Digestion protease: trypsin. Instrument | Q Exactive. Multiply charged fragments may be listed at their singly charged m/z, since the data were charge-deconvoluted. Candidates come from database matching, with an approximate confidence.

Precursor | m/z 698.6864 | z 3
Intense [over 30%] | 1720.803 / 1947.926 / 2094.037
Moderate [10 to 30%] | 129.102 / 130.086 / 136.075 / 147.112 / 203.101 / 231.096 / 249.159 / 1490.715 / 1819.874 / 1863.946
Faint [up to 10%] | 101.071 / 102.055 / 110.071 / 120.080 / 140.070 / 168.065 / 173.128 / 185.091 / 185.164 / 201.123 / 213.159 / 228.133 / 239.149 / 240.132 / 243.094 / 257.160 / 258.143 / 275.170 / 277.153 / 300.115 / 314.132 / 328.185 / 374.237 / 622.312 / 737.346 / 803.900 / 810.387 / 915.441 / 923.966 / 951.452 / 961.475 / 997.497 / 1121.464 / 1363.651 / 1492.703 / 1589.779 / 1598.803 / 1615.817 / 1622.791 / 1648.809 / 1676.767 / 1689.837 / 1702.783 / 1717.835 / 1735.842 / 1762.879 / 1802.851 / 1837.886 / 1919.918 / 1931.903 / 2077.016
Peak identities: 147.112 is y1, 275.170 is y2, 374.237 is y3, 1615.817 is y13, 1863.946 is y15, 231.096 is b2, 1363.651 is b11, 1492.703 is b12, 1720.803 is b14, 1819.874 is b15, 1947.926 is b16, 129.102 is y1-H2O, 130.086 is y1-NH3, 257.160 is y2-H2O, 258.143 is y2-NH3, 1598.803 is y13-NH3, 923.966 is y15-NH3++, 314.132 is b3-H2O, 1702.783 is b14-H2O, 1802.851 is b15-NH3, 203.101 is a2, 2094.037 is prec, 173.128 is internal-TV-CO, 201.123 is internal-TV, 228.133 is internal-VQ, 328.185 is internal-LDV, 101.071 is Imm-Q, 102.055 is Imm-E, 120.080 is Imm-F
Candidate: TETFNETVRREELDVQK (prob. 99%)
Modifications: none; Error: -0.7 ppm; Matched intensity: 72%; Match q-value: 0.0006; Neutral mass: 2093.037 Da